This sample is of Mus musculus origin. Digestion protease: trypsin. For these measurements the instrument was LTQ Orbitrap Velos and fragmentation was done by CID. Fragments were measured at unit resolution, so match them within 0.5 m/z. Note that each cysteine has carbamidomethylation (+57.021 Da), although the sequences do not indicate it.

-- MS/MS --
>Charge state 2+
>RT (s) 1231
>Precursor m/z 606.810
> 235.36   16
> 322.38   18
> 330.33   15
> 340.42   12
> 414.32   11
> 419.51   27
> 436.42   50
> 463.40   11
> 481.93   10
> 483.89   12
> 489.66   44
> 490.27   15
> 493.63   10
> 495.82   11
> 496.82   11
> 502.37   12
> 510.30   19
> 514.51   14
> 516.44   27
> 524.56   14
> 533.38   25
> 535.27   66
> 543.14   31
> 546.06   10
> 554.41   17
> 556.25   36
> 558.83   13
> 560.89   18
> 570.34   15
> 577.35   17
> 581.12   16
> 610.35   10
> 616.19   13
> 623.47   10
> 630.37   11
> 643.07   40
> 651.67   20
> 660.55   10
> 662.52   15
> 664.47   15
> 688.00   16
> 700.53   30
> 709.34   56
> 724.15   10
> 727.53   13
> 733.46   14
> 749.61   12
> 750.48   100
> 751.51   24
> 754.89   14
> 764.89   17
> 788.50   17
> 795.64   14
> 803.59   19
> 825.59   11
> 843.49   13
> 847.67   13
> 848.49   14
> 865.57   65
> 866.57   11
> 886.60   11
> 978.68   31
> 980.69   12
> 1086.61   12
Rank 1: FSLDSQVNHR(+10) (99%)
Mods: a heavy SILAC label on R10
Elemental formula: C45[13C]6H79N13[15N]4O17
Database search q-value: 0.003
From protein: Probable helicase senataxin (Setx, A2AKX3)
Observed mass: 1211.605 Da
Residues whose order the peaks leave open: F1-S2, S5-Q6, H9-R10
Identified fragments:
ion	m/z
y2	322.38
y3	436.42
y4	535.27
y6	750.48
y7	865.57
y8	978.68
b2	235.36
b4	463.40
y6-NH3	733.46
y7-NH3	848.49
b3-H2O	330.33
y9++ or b5-NH3	533.38
y6 isotope	751.51
y7 isotope	866.57